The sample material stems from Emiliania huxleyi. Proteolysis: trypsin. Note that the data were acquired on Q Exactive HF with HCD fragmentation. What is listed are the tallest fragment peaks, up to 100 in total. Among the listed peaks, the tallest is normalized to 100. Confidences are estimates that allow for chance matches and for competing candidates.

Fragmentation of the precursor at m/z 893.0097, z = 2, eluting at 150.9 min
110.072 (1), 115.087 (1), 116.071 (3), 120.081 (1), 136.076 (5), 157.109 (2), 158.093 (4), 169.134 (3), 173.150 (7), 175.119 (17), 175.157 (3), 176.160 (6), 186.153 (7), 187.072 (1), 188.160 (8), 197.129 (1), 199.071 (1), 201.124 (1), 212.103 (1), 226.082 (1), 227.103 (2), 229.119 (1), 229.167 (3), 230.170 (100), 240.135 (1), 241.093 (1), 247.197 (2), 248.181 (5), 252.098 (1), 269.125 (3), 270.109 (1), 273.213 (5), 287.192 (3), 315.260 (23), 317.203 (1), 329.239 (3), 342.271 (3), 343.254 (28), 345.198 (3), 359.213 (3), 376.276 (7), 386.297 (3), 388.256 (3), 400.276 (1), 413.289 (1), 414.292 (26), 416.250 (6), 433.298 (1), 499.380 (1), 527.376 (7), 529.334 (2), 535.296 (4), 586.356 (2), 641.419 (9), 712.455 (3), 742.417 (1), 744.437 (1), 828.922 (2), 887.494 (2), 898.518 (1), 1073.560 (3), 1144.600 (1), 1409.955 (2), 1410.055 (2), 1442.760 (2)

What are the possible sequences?
- [TMT6plex]-IALNAGENGSIIVER 0.99

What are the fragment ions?
175.12 y_1; 887.49 y_8; 1073.56 y_10; 1144.60 y_11; 1442.76 y_14; 343.25 b_1; 414.29 b_2; 527.38 b_3; 641.42 b_4; 712.46 b_5; 898.52 b_7; 157.11 y_1-H2O; 158.09 y_1-NH3; 315.26 a_1; 386.30 a_2; 499.38 a_3; 230.17 intact tag

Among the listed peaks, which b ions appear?
b1, b2, b3, b4, b5 and b7.

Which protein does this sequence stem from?
Chaperonin GroEL, chloroplastic (groEL, Q4G3D5), residues 456 to 470.

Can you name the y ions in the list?
y1, y8, y10, y11 and y14.

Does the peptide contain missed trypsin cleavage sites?
No missed sites.